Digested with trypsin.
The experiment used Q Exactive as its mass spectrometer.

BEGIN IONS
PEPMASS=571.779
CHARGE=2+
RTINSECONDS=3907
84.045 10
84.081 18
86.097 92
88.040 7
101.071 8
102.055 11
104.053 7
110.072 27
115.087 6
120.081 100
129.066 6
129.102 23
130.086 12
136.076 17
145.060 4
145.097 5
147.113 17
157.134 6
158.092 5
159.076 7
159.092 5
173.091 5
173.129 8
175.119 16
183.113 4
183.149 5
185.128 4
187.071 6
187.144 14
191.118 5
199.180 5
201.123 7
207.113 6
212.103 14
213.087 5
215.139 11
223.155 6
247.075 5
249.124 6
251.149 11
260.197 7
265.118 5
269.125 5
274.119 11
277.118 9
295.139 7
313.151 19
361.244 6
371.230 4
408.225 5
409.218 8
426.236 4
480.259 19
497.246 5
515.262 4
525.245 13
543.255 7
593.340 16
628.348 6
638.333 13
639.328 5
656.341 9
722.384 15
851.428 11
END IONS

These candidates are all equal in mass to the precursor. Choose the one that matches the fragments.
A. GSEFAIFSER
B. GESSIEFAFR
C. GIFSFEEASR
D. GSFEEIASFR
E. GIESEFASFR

Answer: D
Matched b and y ions: 3 for A, 2 for B, 1 for C, 7 for D and 3 for E.

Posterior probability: 99%
Ion assignments:
120.081: imm F
86.097: imm L/I
480.259: y(4)
175.119: y(1)
593.340: y(5)
722.384: y(6)
102.055: imm E
851.428: y(7)
274.119: b(3)-H2O
84.045: imm E-H2O
409.218: y(3)
158.092: y(1)-NH3
145.060: b(2)